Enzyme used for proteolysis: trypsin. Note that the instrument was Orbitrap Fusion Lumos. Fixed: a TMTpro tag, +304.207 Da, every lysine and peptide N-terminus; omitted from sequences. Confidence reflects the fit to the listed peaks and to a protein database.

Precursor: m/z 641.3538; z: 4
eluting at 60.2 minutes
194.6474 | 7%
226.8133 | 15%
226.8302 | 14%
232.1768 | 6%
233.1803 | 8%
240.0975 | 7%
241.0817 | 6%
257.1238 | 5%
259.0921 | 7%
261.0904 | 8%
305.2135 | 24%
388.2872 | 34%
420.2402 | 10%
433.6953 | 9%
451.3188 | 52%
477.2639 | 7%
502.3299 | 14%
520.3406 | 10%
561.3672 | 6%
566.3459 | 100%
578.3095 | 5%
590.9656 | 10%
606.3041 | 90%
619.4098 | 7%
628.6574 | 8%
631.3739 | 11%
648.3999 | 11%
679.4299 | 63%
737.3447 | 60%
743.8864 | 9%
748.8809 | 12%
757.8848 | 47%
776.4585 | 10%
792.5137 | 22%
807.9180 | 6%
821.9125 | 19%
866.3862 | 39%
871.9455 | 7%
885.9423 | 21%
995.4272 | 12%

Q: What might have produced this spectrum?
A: {"DGEMEESKQQLIDK": "99%"}

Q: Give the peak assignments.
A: 241.08 (int EE-H2O); 257.12 (int QQ); 259.09 (int EE); 261.09 (int EM); 305.21 (tag ion); 420.24 (b1); 451.32 (y1); 477.26 (b2); 502.33 (int SK-H2O); 520.34 (int SK); 561.37 (int KQ); 566.35 (y2); 578.31 (a3); 606.30 (b3); 648.40 (int SKQ); 679.43 (y3); 737.34 (b4); 748.88 (b8-H2O^2); 757.88 (b8^2); 776.46 (int SKQQ); 792.51 (y4); 821.91 (b9^2); 866.39 (b5); 885.94 (b10^2); 995.43 (b6)

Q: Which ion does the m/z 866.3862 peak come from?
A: m/z 866.3862 is assigned as b5, that is, the first 5 residues (DGEME), charge 1+.

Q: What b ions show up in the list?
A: b1, b2, b3, b4, b5, b6, b8, b9 and b10.

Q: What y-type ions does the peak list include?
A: y1, y2, y3 and y4.